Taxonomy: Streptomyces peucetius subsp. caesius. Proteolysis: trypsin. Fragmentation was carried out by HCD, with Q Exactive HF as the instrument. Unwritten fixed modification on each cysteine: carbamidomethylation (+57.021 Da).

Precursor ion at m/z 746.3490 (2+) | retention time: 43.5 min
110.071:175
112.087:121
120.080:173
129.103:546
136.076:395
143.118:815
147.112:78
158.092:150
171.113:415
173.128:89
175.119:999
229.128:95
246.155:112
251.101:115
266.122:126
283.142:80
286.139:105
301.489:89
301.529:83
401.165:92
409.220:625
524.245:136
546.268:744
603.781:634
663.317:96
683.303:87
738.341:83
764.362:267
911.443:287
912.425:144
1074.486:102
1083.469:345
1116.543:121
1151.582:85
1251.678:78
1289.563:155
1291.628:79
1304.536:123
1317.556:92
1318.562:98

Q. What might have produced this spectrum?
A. GLDDYFTRDYAR (confident)

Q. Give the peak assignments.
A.
- imm R-NH3, 112.09
- imm F, 120.08
- imm Y, 136.08
- a2, 143.12
- y1-NH3, 158.09
- b2, 171.11
- y1, 175.12
- y2-NH3, 229.13
- y2, 246.16
- b3, 286.14
- b4, 401.17
- y3, 409.22
- y4, 524.25
- y8++, 546.27
- y9++, 603.78
- y5-NH3, 663.32
- y6-NH3, 764.36
- y7-NH3, 911.44
- y8-NH3, 1074.49
- b9, 1083.47
- y10-NH3, 1304.54
- b11, 1317.56
- b11 M+1, 1318.56

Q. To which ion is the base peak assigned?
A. m/z 175.119: y1, the last residue (R), charge 1+.